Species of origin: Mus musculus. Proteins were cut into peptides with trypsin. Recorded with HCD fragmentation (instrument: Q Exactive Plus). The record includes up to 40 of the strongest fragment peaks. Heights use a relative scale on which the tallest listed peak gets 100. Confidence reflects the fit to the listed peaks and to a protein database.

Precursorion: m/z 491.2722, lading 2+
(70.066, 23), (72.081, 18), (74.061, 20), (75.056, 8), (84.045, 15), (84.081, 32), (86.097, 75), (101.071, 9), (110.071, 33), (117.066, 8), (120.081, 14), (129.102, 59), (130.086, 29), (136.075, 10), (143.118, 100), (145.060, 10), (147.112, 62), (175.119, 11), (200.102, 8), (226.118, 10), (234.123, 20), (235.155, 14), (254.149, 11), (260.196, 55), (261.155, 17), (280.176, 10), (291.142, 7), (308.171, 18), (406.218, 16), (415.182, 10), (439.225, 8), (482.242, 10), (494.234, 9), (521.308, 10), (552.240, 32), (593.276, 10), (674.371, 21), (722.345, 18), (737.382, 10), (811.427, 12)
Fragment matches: E-H2O immonium at 84.045 | K-NH3 immonium at 84.081 | L/I immonium at 86.097 | H immonium at 110.071 | y1-H2O at 129.102 | y1-NH3 at 130.086 | a1 at 143.118 | y1 at 147.112 | y2 at 260.196 | a2 at 280.176 | b2 at 308.171 | y7++ at 406.218 | internal-GEID at 415.182 | b4 at 494.234 | y6 at 674.371 | b6 at 722.345 | y7 at 811.427
Assignment: [Carbamidomethyl]-IHGEIDIK - 85%
PTMs: carbamidomethylation on the N-terminus | Chemical formula: C43H72N12O14 | Monoisotopic mass: 980.5291 Da | Mass error: +0.8 ppm | Matched intensity: 66% | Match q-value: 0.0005 | Organism: Mus musculus